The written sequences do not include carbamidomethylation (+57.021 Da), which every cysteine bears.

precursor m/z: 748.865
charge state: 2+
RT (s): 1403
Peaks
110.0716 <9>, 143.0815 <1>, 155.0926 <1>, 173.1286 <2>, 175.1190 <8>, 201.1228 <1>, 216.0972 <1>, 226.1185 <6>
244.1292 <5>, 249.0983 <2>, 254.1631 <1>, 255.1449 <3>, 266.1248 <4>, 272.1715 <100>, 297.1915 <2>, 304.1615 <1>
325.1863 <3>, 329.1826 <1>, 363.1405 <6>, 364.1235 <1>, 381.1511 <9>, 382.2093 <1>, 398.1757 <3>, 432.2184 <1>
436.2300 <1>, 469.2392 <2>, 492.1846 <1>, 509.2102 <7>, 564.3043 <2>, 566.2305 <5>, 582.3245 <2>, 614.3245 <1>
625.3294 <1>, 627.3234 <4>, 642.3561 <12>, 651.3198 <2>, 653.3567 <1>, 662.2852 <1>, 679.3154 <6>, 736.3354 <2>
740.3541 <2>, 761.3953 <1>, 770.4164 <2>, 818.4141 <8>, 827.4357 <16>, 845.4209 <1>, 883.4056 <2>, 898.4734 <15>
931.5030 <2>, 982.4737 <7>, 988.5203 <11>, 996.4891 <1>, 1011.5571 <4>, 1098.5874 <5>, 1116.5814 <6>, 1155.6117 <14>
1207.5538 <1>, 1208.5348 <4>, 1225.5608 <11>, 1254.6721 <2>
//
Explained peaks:
- 175.1190: y1
- 272.1715: y2
- 614.3245: y5
- 761.3953: y6
- 818.4141: y7
- 931.5030: y8
- 988.5203: y9
- 1116.5814: y10
- 627.3234: y11^2
- 381.1511: b3
- 509.2102: b4
- 566.2305: b5
- 679.3154: b6
- 736.3354: b7
- 883.4056: b8
- 996.4891: b9
- 1225.5608: b11
- 254.1631: y2-H2O
- 255.1449: y2-NH3
- 363.1405: b3-H2O
- 364.1235: b3-NH3
- 492.1846: b4-NH3
- 662.2852: b6-NH3
- 1207.5538: b11-H2O
- 1208.5348: b11-NH3
- 216.0972: a2
- 651.3198: a6
- 740.3541: p-NH3^2
- 266.1248: internal HQ
- 436.2300: internal HQGI
- 110.0716: imm H
Plausible peptides:
1) NEHQGIGFLNDPR: 0.99
Modified residues: none
Formula: C64H97N21O21
Calculated monoisotopic mass: 1495.7168 Da
Explained intensity: 66%
Protein match: Regulator of nonsense transcripts 1 (UPF1, Q92900)
Residues: 856-868
Taxon: Homo sapiens

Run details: Biological source: Homo sapiens. Sample details: run type: fraction series; strain: Hep3B; material: cells; health: hepatocellular carcinoma; method: Q Exactive, data-dependent LC-MS/MS; fraction: fraction 3. Fragment ions were generated by HCD.